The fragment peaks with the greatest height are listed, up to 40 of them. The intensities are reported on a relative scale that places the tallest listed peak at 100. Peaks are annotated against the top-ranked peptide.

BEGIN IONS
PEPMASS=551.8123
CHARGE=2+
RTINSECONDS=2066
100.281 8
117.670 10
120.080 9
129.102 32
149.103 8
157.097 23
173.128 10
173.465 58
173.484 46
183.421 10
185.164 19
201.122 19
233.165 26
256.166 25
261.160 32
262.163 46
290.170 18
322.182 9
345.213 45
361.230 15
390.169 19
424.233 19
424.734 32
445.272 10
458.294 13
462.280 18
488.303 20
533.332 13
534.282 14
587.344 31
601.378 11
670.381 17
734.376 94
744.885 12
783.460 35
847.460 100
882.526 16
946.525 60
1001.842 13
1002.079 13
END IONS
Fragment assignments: [(345.21, "y3"), (458.29, "y4"), (587.34, "y5"), (734.38, "y6"), (847.46, "y7"), (424.23, "y7^2+"), (946.53, "y8"), (157.10, "b2"), (256.17, "b3"), (670.38, "y6-CH4SO"), (783.46, "y7-CH4SO"), (882.53, "y8-CH4SO"), (129.10, "a2"), (390.17, "internal LM(+15.99)E")]
Candidate: GVVLM(+15.99)ELPTK (99%)
Chemical formula: C49H87N11O15S | Calculated mass: 1101.6104 Da | Precursor mass error: -0.3 ppm | Explained intensity: 51% | Bond coverage: 6 of 9 | Neutral mass: 1101.610 Da | Order not fixed by the main ion series: G1-V2, P8-K10

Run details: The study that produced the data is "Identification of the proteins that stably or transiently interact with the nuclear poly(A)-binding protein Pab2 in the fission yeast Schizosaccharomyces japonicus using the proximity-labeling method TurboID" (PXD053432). The origin of the sample is Schizosaccharomyces japonicus. Recorded for this sample: material: vegetative cells; genotype: Pab2-TurboID fusion; treatment: bait: Pab2-TurboID proximity labeling; extract: streptavidin enrichment of biotinylated proteins. The protein sample was treated with trypsin for digestion. Acquisition: HCD on Orbitrap Fusion.